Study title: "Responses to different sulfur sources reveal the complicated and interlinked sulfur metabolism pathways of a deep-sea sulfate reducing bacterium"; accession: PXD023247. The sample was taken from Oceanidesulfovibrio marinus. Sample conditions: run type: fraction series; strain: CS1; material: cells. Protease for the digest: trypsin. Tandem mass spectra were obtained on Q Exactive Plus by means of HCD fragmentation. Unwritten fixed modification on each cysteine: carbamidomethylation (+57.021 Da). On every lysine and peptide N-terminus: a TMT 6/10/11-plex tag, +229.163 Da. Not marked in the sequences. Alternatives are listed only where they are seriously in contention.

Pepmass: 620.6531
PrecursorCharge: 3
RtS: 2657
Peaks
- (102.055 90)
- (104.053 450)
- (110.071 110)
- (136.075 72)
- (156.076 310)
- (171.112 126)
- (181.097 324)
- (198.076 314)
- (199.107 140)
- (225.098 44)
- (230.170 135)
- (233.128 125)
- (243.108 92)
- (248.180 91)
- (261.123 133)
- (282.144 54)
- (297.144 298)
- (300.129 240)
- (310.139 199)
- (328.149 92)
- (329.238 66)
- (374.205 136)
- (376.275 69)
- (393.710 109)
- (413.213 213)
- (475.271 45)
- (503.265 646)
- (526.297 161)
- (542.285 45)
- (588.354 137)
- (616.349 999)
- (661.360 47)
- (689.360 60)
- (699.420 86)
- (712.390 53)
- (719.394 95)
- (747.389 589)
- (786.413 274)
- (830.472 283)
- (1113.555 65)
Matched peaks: 156.08 is y1 +H; 243.11 is y2 +S; 300.13 is y3 +G; 413.21 is y4 +L; 526.30 is y5 +L; 689.36 is y6 +Y; 786.41 is y7 +P; 393.71 is y7²⁺; 1113.56 is y10 +PTE; 503.27 is b3 +GSE; 616.35 is b4 +I; 747.39 is b5 +M; 225.10 is y2-H2O; 475.27 is a3; 588.35 is a4; 719.39 is a5; 171.11 is int LG; 181.10 is int PT-H2O; 199.11 is int PT; 233.13 is int PY-CO; 261.12 is int PY; 310.14 is int PTE-H2O; 328.15 is int PTE; 374.21 is int PYL; 102.06 is imm E; 104.05 is imm M; 110.07 is imm H; 136.08 is imm Y; 230.17 is tag ion
Best match: GSEIMPTEPYLLGSH
How sure: confident, 99%
Mods: only the fixed ones
Calculated monoisotopic mass: 1858.9338 Da
Share of listed intensity explained: 82%
Taxon: Oceanidesulfovibrio marinus
Order not shown by the fragments: G1-E3, P6-E8